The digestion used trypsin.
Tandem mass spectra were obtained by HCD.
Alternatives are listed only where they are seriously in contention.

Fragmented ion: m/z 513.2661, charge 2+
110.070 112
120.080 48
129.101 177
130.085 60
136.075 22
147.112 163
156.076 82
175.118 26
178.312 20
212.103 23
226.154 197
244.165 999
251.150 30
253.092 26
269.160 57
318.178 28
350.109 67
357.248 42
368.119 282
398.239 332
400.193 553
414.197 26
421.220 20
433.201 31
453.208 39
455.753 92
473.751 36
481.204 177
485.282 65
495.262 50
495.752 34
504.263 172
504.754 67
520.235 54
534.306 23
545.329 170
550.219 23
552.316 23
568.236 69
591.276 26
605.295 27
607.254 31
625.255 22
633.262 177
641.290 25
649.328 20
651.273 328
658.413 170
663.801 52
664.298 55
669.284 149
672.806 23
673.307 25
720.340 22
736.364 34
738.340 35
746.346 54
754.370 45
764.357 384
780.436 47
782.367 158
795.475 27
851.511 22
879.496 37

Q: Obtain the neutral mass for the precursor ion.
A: The neutral mass is 1024.518 Da, from (m/z − 1.00728) × 2.

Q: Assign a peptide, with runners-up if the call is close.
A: DDHLSTIPK
Confidence in the match: very strong

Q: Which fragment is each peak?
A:
244.165 y2
764.357 b7-H2O
398.239 y7²⁺
651.273 b6-H2O
368.119 b3
226.154 y2-H2O
129.101 y1-H2O
481.204 b4
504.263 precursor-H2O²⁺
658.413 y6
545.329 y5
147.112 y1
782.367 b7
669.284 b6
110.070 immonium H
455.753 y8²⁺
568.236 b5
504.754 precursor-NH3²⁺
350.109 b3-H2O
130.085 y1-NH3
754.370 a7
357.248 y3
453.208 a4
251.150 internal HL
795.475 y7
253.092 internal DH
641.290 a6
550.219 b5-H2O

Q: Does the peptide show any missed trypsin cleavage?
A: There are none.

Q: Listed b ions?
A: b3, b4, b5, b6 and b7.

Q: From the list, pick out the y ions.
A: y1, y2, y3, y5, y6, y7 and y8.

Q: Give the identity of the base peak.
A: Identity of m/z 244.165: y2 - the last 2 residues (PK), charge 1+.